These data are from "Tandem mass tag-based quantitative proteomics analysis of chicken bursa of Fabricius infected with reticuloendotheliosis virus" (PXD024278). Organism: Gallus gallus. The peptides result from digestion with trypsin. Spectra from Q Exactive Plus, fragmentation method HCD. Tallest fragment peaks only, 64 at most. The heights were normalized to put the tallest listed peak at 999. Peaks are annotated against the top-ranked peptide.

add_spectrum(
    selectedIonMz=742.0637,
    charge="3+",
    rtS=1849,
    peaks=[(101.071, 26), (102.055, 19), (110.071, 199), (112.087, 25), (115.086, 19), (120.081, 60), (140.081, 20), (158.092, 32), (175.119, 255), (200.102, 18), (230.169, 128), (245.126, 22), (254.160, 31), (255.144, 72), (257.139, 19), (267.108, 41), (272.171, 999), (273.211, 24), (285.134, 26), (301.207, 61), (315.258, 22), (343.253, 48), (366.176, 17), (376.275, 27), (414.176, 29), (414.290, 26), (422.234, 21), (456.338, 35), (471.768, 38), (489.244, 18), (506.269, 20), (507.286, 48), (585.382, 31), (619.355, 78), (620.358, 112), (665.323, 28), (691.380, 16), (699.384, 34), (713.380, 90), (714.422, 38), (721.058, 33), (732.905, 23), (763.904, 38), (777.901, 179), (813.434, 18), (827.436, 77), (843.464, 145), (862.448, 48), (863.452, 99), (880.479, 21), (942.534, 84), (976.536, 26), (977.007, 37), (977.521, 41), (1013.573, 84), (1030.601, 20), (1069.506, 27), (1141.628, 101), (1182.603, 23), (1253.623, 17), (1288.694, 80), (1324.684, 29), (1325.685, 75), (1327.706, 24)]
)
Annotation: immonium Q at 101.071, immonium E at 102.055, immonium H at 110.071, immonium R-NH3 at 112.087, immonium F at 120.081, y1-NH3+ at 158.092, y1+ at 175.119, int. AQ at 200.102, tag ion at 230.169, y2-H2O+ at 254.160, y2-NH3+ at 255.144, int. FH-CO at 257.139, int. HE at 267.108, y2+ at 272.171, int. FH at 285.134, a1+ at 315.258, b1+ at 343.253, int. HEV at 366.176, int. FHE at 414.176, b2+ at 456.338, b3+ at 585.382, b10++ at 713.380, b4+ at 714.422, b11++ at 777.901, b12++ at 827.436, b5+ at 843.464, b6+ at 942.534, b15++ at 977.007, b7+ at 1013.573, b8+ at 1141.628, b9+ at 1288.694
Candidate sequences: {"[+229.1629]-LLEEEVAQFHEVIADPR": "99%"}
PTMs: a TMT 6/10/11-plex tag on the N-terminus | Elemental formula: C97[13C]4H159N24[15N]O31 | Calculated mass: 2223.1738 Da | Mass error: -2.1 ppm | Backbone bonds with an ion: 14 of 16 | Observed mass: 2223.169 Da | Order not shown by the fragments: I13-D15